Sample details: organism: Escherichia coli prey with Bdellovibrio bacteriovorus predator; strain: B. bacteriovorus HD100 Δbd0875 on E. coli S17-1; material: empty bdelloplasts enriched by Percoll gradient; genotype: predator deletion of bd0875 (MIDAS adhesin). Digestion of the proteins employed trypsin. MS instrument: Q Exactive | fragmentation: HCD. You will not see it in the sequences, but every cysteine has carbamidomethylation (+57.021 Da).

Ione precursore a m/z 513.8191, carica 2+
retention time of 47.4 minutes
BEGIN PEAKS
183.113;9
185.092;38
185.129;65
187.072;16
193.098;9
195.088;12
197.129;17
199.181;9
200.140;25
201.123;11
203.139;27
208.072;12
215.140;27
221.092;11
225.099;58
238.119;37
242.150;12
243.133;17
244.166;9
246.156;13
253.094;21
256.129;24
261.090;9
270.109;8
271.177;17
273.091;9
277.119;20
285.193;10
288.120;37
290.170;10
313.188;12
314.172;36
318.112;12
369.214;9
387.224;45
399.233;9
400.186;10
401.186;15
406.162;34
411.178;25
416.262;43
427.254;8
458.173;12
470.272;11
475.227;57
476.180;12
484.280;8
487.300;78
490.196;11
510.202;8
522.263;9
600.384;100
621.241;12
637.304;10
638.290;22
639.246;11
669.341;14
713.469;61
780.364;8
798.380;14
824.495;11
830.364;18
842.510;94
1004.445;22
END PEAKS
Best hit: AIEIIAGALR
Posterior probability: 0.99
Modified residues: none
Elemental formula: C46H83N13O13
Precursor mass error: +0.3 ppm
Cleavages seen: 5 of 9
Neutral mass: 1025.624 Da
Interpreted peaks: b_2 at 185.129, internal-IAG at 242.150, y_2-17 at 271.177, internal-IAGA at 313.188, b_3 at 314.172, y_4-17 at 399.233, y_4 at 416.262, b_4 at 427.254, y_5-17 at 470.272, y_5 at 487.300, y_6 at 600.384, y_7 at 713.469, y_8-18 at 824.495, y_8 at 842.510